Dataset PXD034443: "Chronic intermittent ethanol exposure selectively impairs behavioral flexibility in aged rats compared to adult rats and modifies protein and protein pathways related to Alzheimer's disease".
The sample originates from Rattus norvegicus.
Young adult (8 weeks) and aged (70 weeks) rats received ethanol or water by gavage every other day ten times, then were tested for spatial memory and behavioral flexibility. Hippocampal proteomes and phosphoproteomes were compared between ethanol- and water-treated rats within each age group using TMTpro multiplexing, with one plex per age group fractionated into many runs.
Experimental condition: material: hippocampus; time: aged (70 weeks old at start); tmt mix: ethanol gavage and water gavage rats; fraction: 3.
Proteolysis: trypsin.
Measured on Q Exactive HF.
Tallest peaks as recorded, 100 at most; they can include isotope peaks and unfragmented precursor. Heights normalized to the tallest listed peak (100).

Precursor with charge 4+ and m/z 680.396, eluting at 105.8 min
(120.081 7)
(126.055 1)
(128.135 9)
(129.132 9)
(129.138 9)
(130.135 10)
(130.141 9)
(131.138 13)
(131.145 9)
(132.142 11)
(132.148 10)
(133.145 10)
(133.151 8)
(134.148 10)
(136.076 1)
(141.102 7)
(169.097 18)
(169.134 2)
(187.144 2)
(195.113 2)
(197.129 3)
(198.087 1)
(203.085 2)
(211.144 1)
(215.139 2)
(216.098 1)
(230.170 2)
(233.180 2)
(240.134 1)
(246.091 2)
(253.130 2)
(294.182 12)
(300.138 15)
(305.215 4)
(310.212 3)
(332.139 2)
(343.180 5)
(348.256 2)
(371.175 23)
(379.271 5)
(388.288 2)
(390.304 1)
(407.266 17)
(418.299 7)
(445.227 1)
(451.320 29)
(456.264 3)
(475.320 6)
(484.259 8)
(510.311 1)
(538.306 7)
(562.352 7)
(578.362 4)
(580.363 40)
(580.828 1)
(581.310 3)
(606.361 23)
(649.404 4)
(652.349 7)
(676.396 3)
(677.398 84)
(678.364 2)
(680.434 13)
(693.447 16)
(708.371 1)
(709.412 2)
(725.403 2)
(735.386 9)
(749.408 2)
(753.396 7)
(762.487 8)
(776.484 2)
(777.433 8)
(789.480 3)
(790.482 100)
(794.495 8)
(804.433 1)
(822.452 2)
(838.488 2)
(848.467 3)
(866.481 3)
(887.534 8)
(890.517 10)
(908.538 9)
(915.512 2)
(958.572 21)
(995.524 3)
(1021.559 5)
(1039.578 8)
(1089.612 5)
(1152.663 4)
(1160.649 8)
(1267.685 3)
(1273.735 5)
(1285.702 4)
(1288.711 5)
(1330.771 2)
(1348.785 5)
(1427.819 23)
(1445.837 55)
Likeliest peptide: (tmtpro)-IGMAIPAMAIPPVIMNTLEK(tmtpro) (almost certain, 99%)
Modified residues: a TMTpro tag on the N-terminus and a TMTpro tag on K20
Chemical formula: C111[13C]14H214N24[15N]4O31S3
Monoisotopic mass: 2717.5543 Da
Intensity explained: 85%
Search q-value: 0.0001
Marked peaks: 451.320 = y(1), 580.363 = y(2), 693.447 = y(3), 794.495 = y(4), 908.538 = y(5), 1039.578 = y(6), 1152.663 = y(7), 1348.785 = y(9), 1445.837 = y(10), 418.299 = b(1), 475.320 = b(2), 606.361 = b(3), 677.398 = b(4), 790.482 = b(5), 887.534 = b(6), 958.572 = b(7), 1089.612 = b(8), 1160.649 = b(9), 1273.735 = b(10), 562.352 = y(2)-18, 776.484 = y(4)-18, 1021.559 = y(6)-18, 1330.771 = y(9)-18, 1427.819 = y(10)-18, 390.304 = a(1), 578.362 = a(3), 649.404 = a(4), 762.487 = a(5), 141.102 = int(PA-28), 169.097 = int(PA), 169.134 = int(PV-28), 187.144 = int(TL-28), 195.113 = int(PP), 197.129 = int(PV), 198.087 = int(NT-18), 203.085 = int(MA), 211.144 = int(IP), 215.139 = int(TL), 216.098 = int(NT), 246.091 = int(MN), 294.182 = int(PPV), 300.138 = int(PAM), 310.212 = int(PVI), 371.175 = int(PAMA), 407.266 = int(IPPV), 484.259 = int(PAMAI), 538.306 = int(PPVIM), 581.310 = int(PAMAIP), 652.349 = int(PPVIMN), 305.215 = cleaved tag, 128.135 = tag reporter, 129.132 = tag reporter, 129.138 = tag reporter, 130.135 = tag reporter, 130.141 = tag reporter, 131.138 = tag reporter, 131.145 = tag reporter, 132.142 = tag reporter, 132.148 = tag reporter, 133.145 = tag reporter, 133.151 = tag reporter, 134.148 = tag reporter